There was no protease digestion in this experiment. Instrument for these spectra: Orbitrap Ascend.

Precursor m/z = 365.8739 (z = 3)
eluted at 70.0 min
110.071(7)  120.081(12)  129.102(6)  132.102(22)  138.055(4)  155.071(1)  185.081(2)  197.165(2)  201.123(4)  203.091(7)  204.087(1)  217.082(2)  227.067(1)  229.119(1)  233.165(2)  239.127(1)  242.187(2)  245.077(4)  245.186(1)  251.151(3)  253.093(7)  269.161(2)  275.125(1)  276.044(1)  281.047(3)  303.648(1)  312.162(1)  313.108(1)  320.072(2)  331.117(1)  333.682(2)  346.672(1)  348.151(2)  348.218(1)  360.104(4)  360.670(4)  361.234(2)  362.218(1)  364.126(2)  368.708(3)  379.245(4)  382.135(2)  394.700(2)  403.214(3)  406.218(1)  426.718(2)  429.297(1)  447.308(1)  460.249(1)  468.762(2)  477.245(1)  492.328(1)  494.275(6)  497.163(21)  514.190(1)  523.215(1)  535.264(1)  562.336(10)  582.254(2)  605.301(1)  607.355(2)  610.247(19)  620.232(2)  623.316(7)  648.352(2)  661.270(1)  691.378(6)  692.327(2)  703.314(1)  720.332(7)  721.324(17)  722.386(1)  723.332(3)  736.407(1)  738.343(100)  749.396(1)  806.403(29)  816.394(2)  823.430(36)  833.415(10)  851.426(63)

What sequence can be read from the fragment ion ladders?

From precursor m/z 365.8739 and charge 3+, the neutral mass comes to 1094.600 Da.

The b ladder begins at 1.007 (a proton) and is read from the N-terminus:
b2 242.187: +241.180 = a gap (could be K + L/I, in either order)
b3 379.245: +137.058 = H
b4 494.275: +115.030 = D
b5 623.316: +129.041 = E
b6 738.343: +115.027 = D
b7 851.426: +113.083 = L/I
Difference between MH+ less water and the last b ion: 226.17 = maybe L/I + L/I

Partial sequence: (241.180 Da)HDEDL(226.17 Da). L is written for L/I.

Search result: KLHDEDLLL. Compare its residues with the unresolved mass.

The gap of 241.180 is KL, calculated 241.179.
The gap of 226.17 is LL, calculated 226.168.
Total: 1094.597 Da calculated, 1094.600 Da from the precursor.

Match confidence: near certain
Explained peaks:
- y1 +L, 132.102
- y2 +L, 245.186
- b2 +KL, 242.187
- b3 +H, 379.245
- b4 +D, 494.275
- b5 +E, 623.316
- b5++, 312.162
- b6 +D, 738.343
- b7 +L, 851.426
- b3-H2O, 361.234
- b3-NH3, 362.218
- b4-NH3, 477.245
- b4-NH3++, 239.127
- b5-H2O, 605.301
- b5-NH3++, 303.648
- b6-H2O, 720.332
- b6-H2O++, 360.670
- b7-H2O, 833.415
- a7, 823.430
- internal-DL-CO, 201.123
- internal-DE-CO, 217.082
- internal-DE-H2O, 227.067
- internal-DL, 229.119
- internal-DE, 245.077
- internal-LH, 251.151
- internal-HD, 253.093
- internal-DED, 360.104
- internal-HDE-H2O, 364.126
- internal-HDE, 382.135
- internal-HDED, 497.163
- immonium H, 110.071
Apparently also in the isolation window: FLSTLEHHL, charge 3, m/z 366.20; its peaks: y2 269.161, y3 406.218, y4 535.264, y5 648.352, y6 749.396